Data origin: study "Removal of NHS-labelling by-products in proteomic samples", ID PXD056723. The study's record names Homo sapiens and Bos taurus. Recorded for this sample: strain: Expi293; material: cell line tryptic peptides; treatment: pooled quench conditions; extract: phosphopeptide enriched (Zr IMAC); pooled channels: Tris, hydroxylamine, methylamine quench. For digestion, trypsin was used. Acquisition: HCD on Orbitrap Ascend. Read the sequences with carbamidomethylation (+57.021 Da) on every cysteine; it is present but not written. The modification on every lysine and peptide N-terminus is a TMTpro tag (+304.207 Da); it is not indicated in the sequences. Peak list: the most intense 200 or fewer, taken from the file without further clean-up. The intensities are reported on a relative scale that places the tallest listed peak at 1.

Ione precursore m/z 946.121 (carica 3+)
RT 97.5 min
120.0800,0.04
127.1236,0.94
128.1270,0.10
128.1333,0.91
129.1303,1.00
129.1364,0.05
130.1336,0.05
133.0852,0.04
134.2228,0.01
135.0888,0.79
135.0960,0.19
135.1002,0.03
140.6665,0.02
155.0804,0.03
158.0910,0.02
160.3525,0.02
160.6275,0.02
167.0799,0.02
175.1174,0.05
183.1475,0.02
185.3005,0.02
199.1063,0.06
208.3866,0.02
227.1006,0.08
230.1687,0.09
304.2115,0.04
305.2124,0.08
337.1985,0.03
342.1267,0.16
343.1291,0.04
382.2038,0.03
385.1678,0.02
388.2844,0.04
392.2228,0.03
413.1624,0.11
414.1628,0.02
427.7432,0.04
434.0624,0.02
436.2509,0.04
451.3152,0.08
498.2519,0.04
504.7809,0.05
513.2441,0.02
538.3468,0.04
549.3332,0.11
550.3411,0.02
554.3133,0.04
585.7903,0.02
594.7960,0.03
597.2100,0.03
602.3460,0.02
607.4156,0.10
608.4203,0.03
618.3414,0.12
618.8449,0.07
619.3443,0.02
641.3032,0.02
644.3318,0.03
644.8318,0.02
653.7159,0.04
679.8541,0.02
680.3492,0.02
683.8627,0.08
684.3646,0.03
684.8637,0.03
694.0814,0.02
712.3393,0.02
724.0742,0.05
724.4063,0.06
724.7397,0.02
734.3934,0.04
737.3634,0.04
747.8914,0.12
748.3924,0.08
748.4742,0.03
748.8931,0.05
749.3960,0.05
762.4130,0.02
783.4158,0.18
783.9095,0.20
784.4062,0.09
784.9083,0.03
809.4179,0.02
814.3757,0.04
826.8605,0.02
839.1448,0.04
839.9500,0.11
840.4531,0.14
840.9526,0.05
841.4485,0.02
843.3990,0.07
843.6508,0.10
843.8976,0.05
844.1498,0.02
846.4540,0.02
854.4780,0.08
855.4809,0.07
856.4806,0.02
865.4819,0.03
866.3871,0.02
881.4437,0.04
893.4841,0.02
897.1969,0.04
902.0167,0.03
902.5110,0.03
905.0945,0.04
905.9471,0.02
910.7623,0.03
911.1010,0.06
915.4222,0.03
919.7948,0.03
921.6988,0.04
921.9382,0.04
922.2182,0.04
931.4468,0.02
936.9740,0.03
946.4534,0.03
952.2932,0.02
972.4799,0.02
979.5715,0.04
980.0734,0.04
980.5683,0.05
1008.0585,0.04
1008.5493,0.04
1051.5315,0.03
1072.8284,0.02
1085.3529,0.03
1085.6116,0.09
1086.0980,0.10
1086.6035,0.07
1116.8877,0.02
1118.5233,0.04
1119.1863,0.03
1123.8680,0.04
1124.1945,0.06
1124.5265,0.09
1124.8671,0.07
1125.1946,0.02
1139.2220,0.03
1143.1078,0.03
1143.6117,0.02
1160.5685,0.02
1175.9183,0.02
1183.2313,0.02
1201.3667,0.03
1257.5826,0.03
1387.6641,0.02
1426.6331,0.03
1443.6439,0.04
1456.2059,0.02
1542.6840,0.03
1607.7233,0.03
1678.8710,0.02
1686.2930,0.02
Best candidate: MLPHAPGVQMQAIPEDAIPEESGD
Certainty: 0.90
Other candidates: -
Mods: only the fixed ones; Chemical formula: C116[13C]7H195N29[15N]2O41S2; Calculated monoisotopic mass: 2835.3744 Da; Intensity explained: 50%; Bonds covered: 11 of 23; Measured neutral mass: 2835.341 Da; Order not shown by the fragments: P3-H4, P6-G7, P14-D24
Labelled peaks: 127.1236 tag reporter, 128.1270 tag reporter, 128.1333 tag reporter, 129.1303 tag reporter, 129.1364 tag reporter, 130.1336 tag reporter, 305.2124 intact tag, 342.1267 internal-PED, 343.1291 internal-PED isotope, 382.2038 internal-PGVQ, 392.2228 b4++, 413.1624 internal-PEDA, 414.1628 internal-PEDA isotope, 427.7432 b5++, 436.2509 b1+, 504.7809 b7++, 513.2441 internal-PGVQM, 549.3332 b2+, 550.3411 b2+ isotope, 554.3133 b8++, 618.3414 b9++, 618.8449 b9++ isotope, 619.3443 b9++ 2nd isotope, 641.3032 internal-PGVQMQ, 683.8627 b10++, 684.3646 b10++ isotope, 684.8637 b10++ 2nd isotope, 747.8914 b11++, 748.3924 b11++ isotope, 748.8931 b11++ 2nd isotope, 749.3960 b11++ 3rd isotope, 783.4158 b12++, 839.9500 b13++, 840.4531 b13++ isotope, 840.9526 b13++ 2nd isotope, 841.4485 b13++ 3rd isotope, 854.4780 b5+, 855.4809 b5+ isotope, 856.4806 b5+ 2nd isotope